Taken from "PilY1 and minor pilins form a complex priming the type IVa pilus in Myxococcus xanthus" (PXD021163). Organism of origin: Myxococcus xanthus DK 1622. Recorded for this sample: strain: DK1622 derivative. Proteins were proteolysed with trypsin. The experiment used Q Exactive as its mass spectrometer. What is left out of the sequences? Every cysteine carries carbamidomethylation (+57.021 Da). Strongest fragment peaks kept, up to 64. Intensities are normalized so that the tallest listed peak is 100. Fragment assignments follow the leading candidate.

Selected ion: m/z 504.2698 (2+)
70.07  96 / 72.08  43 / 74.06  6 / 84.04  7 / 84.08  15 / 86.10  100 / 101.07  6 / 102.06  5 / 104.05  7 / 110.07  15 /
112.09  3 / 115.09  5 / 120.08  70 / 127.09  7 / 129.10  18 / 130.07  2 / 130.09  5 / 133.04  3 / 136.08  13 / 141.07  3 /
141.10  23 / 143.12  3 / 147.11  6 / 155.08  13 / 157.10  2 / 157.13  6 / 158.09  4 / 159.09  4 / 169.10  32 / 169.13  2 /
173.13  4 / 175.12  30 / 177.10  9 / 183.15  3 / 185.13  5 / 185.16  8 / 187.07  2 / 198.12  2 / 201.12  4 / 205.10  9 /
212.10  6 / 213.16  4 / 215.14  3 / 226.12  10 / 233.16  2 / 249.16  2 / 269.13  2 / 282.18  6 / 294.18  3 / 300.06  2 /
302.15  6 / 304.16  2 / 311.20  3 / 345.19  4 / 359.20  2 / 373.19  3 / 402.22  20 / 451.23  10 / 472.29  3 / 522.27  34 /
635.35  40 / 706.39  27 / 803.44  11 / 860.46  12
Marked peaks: 86.10 (imm. L/I), 70.07 (imm. P), 120.08 (imm. F), 635.35 (y_5), 522.27 (y_4), 169.10 (int(PA)), 175.12 (y_1), 706.39 (y_6), 141.10 (int(PA-CO)), 402.22 (y_7^2), 155.08 (int(GP)), 860.46 (y_8), 803.44 (y_7), 226.12 (int(GPA)), 451.23 (y_3), 205.10 (b_2), 177.10 (a_2), 84.04 (imm. E-H2O), 127.09 (int(GP-CO)), 157.13 (int(AL-CO)), 282.18 (int(PAL)), 302.15 (b_3), 185.13 (int(AL)), 102.06 (imm. E), 345.19 (a_4), 158.09 (y_1-NH3), 373.19 (b_4), 112.09 (imm. R-NH3), 304.16 (y_2)
Top candidate: FGPALAFER (99%)
Monoisotopic mass: 1006.5236 Da
Explained intensity: 74%
Bonds covered: 8 of 8
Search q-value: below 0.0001
From protein: Lipoprotein (MXAN_4183, Q1D4R5)
Precursor neutral mass: 1006.525 Da